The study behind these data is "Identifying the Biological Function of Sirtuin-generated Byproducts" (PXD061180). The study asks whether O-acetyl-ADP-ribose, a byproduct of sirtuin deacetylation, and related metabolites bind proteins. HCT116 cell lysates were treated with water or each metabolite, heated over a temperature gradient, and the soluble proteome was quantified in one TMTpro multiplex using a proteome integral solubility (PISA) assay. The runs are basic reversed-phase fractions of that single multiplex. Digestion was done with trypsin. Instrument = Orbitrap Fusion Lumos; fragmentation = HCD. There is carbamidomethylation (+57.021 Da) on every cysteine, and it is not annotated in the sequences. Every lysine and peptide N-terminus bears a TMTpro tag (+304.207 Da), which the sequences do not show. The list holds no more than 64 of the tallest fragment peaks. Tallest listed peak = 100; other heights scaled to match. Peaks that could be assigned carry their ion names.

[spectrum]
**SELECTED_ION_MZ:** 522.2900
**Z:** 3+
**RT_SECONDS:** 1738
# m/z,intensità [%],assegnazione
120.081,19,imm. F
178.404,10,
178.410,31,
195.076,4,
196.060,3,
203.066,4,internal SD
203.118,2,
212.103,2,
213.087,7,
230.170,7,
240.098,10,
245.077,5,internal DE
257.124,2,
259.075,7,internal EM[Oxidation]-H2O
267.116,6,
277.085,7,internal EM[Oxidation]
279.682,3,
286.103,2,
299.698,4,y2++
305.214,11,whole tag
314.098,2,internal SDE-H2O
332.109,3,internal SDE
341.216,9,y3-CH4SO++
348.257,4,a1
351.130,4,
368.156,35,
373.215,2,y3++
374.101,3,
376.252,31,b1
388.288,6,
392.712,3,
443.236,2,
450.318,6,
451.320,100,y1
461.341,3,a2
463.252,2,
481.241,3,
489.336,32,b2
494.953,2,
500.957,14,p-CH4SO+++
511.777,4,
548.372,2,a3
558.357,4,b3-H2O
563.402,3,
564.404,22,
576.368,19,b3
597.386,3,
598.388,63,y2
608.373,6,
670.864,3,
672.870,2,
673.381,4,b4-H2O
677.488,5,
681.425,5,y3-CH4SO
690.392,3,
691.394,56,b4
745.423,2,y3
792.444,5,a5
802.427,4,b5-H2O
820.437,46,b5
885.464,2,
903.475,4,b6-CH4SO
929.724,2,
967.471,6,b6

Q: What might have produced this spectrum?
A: AISDEM[Oxidation]FK
Chance of being right: 99%
Could also be: -

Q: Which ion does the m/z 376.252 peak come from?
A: What appears at m/z 376.252 is b1, namely the first residue (A), charge 1+.

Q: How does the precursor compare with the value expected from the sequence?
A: By calculation the m/z is 522.2894, which means an error of +1.1 ppm.